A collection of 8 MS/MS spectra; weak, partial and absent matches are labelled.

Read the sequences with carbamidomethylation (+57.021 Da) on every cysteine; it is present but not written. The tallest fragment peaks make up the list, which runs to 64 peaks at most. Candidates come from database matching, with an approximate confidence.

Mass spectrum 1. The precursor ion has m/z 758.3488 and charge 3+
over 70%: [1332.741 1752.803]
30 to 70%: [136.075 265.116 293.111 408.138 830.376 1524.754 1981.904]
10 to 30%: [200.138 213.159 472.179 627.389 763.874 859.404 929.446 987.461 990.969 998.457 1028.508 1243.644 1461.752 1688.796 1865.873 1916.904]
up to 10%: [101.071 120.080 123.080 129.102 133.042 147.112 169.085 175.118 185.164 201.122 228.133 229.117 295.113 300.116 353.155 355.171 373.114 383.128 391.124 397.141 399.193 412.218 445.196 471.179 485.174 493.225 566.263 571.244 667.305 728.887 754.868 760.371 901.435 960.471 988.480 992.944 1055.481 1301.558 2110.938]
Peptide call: not identified

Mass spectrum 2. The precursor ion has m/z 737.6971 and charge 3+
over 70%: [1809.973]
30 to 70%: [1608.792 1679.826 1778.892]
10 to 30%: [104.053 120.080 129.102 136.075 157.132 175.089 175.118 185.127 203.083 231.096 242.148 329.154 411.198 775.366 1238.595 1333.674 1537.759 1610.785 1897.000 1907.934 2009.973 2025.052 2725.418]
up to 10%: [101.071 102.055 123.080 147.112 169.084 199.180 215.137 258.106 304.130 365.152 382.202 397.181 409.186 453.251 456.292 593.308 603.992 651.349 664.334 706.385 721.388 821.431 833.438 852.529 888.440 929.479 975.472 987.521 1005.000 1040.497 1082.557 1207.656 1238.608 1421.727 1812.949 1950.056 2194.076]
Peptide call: MATEVAADALGEEW[Oxidation]KGYVVR (very low)
What each peak is:
m/z 1679.83: y15
m/z 1778.89: y16
m/z 1608.79: y14
m/z 1333.67: y11-H2O
m/z 1907.93: y17
m/z 175.09: a2
m/z 104.05: imm(M)
m/z 136.08: imm(Y)
m/z 203.08: b2
m/z 175.12: y1
m/z 1537.76: y13
m/z 242.15: int VAA
m/z 1005.00: y18^2
m/z 1238.61: y10
m/z 102.06: imm(E)
m/z 258.11: int AAD
m/z 304.13: b3

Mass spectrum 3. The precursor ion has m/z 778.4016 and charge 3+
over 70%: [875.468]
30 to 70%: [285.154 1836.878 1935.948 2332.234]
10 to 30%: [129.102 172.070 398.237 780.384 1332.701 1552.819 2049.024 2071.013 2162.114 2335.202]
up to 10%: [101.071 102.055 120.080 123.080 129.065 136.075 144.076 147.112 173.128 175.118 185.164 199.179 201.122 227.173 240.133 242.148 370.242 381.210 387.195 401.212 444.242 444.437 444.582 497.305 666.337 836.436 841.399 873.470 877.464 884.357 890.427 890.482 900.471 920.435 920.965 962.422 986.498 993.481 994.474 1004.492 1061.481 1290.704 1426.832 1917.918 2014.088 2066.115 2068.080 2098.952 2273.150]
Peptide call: [Carbamyl]-QLIVGVNKMDSTEPPYSQKR (low)
What each peak is:
m/z 875.47: y7
m/z 1935.95: y17
m/z 1836.88: y16
m/z 285.15: b2
m/z 172.07: b1
m/z 2049.02: y18
m/z 2162.11: y19
m/z 398.24: b3
m/z 136.08: imm(Y)
m/z 175.12: y1
m/z 102.06: imm(E)
m/z 101.07: imm(Q)
m/z 199.18: int LI-CO
m/z 144.08: a1
m/z 986.50: y8-H2O
m/z 497.31: b4
m/z 890.43: y15^2
m/z 227.17: int LI
m/z 370.24: a3
m/z 381.21: b3-NH3

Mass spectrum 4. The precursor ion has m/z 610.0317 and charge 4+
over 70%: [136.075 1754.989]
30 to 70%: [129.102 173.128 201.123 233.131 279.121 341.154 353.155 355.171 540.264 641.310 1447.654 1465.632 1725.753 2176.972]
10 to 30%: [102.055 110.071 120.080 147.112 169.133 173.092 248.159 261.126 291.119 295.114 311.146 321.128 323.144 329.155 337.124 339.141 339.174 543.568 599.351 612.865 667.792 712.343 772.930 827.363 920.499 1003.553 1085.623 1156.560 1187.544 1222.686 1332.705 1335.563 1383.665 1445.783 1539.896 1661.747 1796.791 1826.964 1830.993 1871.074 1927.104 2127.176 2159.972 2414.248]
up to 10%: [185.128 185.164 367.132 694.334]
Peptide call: M[Oxidation]LPDK[Crotonyl]DCRYALYDATYETK (medium)
What each peak is:
m/z 136.08: imm(Y)
m/z 1725.75: b13
m/z 129.10: y1-H2O
m/z 1447.65: b11
m/z 233.13: a2
m/z 641.31: y5
m/z 2176.97: y17
m/z 540.26: y4
m/z 712.34: y6
m/z 248.16: y2
m/z 147.11: y1
m/z 1661.75: b13-CH4SO
m/z 261.13: b2
m/z 102.06: imm(E)
m/z 1796.79: b14
m/z 1383.67: b11-CH4SO
m/z 667.79: b10^2
m/z 694.33: y6-H2O

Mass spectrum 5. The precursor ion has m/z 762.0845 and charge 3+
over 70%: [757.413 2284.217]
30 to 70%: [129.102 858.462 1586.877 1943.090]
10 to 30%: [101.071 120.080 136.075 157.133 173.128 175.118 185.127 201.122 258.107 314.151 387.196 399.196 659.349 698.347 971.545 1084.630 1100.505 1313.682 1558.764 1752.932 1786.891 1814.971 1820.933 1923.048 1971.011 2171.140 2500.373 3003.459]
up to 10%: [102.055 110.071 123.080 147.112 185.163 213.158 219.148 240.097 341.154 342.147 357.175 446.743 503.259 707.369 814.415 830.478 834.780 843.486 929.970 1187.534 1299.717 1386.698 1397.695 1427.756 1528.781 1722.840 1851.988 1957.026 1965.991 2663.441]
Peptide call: LCK[Crotonyl]EVPNYKLITPAVVSER (medium)
What each peak is:
m/z 2284.22: precursor
m/z 757.41: y7
m/z 858.46: y8
m/z 1586.88: y14
m/z 1313.68: b10
m/z 136.08: imm(Y)
m/z 1084.63: y10
m/z 698.35: b5
m/z 971.55: y9
m/z 1814.97: y16
m/z 2171.14: y18
m/z 175.12: y1
m/z 843.49: y15^2
m/z 102.06: imm(E)
m/z 503.26: int PNYK

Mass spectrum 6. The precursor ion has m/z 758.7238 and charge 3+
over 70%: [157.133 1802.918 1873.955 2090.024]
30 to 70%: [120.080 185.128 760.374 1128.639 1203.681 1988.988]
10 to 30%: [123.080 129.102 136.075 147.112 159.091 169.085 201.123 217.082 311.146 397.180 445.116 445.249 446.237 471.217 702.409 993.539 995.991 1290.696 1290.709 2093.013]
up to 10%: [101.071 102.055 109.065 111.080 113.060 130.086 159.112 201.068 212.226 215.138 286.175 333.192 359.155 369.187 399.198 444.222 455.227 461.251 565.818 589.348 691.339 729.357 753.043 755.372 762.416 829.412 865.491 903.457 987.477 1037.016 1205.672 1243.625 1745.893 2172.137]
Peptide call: none found

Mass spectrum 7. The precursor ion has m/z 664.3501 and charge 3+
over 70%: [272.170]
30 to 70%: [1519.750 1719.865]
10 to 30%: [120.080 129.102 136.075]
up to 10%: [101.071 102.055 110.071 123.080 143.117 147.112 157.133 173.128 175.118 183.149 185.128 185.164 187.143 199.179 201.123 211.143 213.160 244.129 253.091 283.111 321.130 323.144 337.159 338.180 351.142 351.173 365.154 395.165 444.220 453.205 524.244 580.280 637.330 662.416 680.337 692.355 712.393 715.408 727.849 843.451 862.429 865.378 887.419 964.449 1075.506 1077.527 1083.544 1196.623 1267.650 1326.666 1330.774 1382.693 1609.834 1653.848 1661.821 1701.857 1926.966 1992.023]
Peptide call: no confident match

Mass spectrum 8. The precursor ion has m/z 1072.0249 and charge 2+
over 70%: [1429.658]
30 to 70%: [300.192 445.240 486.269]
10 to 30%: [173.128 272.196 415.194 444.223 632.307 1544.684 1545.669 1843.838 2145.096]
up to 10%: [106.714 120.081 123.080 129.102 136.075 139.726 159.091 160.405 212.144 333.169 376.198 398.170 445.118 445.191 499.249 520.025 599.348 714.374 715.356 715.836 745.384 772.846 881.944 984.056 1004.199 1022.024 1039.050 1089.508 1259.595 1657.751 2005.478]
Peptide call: K[Lactyl]VWLDPNETNEIANANSR (low)
What each peak is:
m/z 1429.66: y13
m/z 486.27: b3
m/z 300.19: b2
m/z 1544.68: y14
m/z 173.13: a1
m/z 415.19: int WLD
m/z 272.20: a2
m/z 632.31: y6
m/z 1843.84: y16
m/z 1089.51: y10
m/z 772.85: y14^2
m/z 1657.75: y15
m/z 159.09: imm(W)
m/z 599.35: b4
m/z 745.38: y7
m/z 376.20: y3
m/z 714.37: b5

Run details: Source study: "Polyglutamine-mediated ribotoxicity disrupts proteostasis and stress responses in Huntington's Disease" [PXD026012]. Organisms in this study: Homo sapiens and Mus musculus. The study asks how polyglutamine-expanded huntingtin disrupts translation, leading to ribosome pausing, collisions and eIF5A depletion in Huntington's disease models. Proteomics was done on isolated polysomes, including RNase-digested polysomes, and on detergent-resistant aggregate fractions from HD mouse brain and cultured cells. The enzyme used for digestion was trypsin. The software merged each recognised isotope cluster into one peak at charge 1.